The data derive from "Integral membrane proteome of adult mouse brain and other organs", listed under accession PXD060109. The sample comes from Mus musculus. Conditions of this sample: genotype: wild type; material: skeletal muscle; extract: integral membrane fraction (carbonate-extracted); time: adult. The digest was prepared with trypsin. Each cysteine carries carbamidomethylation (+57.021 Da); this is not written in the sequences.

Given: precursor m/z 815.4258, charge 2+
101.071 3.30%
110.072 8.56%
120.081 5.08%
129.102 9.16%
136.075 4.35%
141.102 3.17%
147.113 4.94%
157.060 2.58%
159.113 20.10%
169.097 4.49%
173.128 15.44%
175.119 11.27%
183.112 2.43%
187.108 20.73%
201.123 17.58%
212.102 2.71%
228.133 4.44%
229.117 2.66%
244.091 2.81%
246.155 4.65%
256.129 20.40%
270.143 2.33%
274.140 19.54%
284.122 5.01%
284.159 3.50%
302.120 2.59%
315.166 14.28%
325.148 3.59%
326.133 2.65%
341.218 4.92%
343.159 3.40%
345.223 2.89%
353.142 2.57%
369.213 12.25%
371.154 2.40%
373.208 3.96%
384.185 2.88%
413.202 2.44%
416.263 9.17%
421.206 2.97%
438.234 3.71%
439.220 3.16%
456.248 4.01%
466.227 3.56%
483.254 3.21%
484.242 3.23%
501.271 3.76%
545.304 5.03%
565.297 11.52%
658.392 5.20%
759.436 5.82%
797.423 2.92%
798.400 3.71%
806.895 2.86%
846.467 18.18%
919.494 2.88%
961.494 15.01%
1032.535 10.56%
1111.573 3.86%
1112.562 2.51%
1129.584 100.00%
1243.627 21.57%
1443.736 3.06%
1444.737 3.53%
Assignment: SVSLNPADSTLEAVAR (confidence 0.99)
PTMs: none; Chemical formula: C68H116N20O26; Theoretical neutral mass: 1628.8370 Da; Mass error: +0.1 ppm; Matched intensity: 78%; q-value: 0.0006; Protein's organism: Mus musculus; Neutral mass: 1628.837 Da; Termini: one end was not made by the enzyme; Residues whose order the peaks leave open: S1-V2
Explained peaks:
159.113	a2
169.097	b2-H2O
173.128	SL-CO internal
175.119	y1
183.112	SL-H2O internal
187.108	b2
201.123	SL internal
212.102	NP internal
228.133	LN internal
246.155	y2
256.129	b3-H2O
274.140	b3
284.122	PAD internal
315.166	SLN internal
345.223	y3
369.213	b4-H2O
371.154	PADS internal
416.263	y4
483.254	b5-H2O
484.242	b5-NH3
501.271	b5
545.304	y5
565.297	y11(2+)
658.392	y6
759.436	y7
846.467	y8
961.494	y9
1032.535	y10
1111.573	y11-H2O
1112.562	y11-NH3
1129.584	y11
1243.627	y12
1443.736	y14
1444.737	y14+i